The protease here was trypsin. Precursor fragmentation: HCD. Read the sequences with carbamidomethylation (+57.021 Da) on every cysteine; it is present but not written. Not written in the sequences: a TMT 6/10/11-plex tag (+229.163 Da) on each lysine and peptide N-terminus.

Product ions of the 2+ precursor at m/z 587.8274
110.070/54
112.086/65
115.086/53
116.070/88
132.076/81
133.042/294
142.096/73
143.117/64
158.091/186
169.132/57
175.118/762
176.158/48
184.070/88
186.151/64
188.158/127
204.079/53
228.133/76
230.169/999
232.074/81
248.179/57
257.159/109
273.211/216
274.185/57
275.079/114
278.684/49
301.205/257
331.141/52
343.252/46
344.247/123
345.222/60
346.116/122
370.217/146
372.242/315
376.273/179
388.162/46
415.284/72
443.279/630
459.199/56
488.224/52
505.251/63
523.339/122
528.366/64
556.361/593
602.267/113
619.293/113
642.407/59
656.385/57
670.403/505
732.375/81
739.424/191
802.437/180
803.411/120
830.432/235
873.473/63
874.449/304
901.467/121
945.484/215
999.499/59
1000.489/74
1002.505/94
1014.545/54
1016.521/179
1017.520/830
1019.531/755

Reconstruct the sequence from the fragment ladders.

A precursor at m/z 587.8274 with charge 2+ means a neutral mass of 1173.640 Da.

The y series goes from the C-terminus, and its starting value is water plus a proton (19.018):
y1 175.118: +156.100 = R
y2 274.185: +99.067 = V
y3 345.222: +71.037 = A
y4 505.251: +160.029 = C(+57.02)
y5 619.293: +114.042 = N
y6 732.375: +113.082 = L/I
y7 803.411: +71.036 = A
y8 874.449: +71.038 = A
Intact peptide (MH+) less the final y ion: 300.20 = A with the terminal +229.16

We read the b series from the N-terminus, starting from a proton (1.007):
b1 301.205: +300.198 = A with the terminal +229.16
b2 372.242: +71.037 = A
b3 443.279: +71.037 = A
b4 556.361: +113.082 = L/I
b5 670.403: +114.042 = N
b6 830.432: +160.029 = C(+57.02)
b7 901.467: +71.035 = A
From the final b ion to the whole peptide (MH+ minus water): 255.17 = a gap that may be R + V (this step gives no order)

The match is AAALNCAVR (calculated mass 1173.649 Da). The masses do not tell L from I, so that choice is not read from the ladders.

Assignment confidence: 0.99
Marked peaks:
| m/z | ion |
|---|---|
| 112.086 | imm R-NH3 |
| 133.042 | imm C(cam) |
| 158.091 | y1-NH3 |
| 175.118 | y1 |
| 204.079 | int CA-CO |
| 228.133 | int LN |
| 230.169 | cleaved tag |
| 232.074 | int CA |
| 257.159 | y2-NH3 |
| 273.211 | a1 |
| 274.185 | y2 |
| 275.079 | int NC |
| 301.205 | b1 |
| 331.141 | int CAV |
| 344.247 | a2 |
| 345.222 | y3 |
| 346.116 | int NCA |
| 372.242 | b2 |
| 388.162 | int LNC |
| 415.284 | a3 |
| 443.279 | b3 |
| 459.199 | int ALNC |
| 488.224 | y4-NH3 |
| 505.251 | y4 |
| 528.366 | a4 |
| 556.361 | b4 |
| 602.267 | y5-NH3 |
| 619.293 | y5 |
| 642.407 | a5 |
| 670.403 | b5 |
| 732.375 | y6 |
| 802.437 | a6 |
| 803.411 | y7 |
| 830.432 | b6 |
| 873.473 | a7 |
| 874.449 | y8 |
| 901.467 | b7 |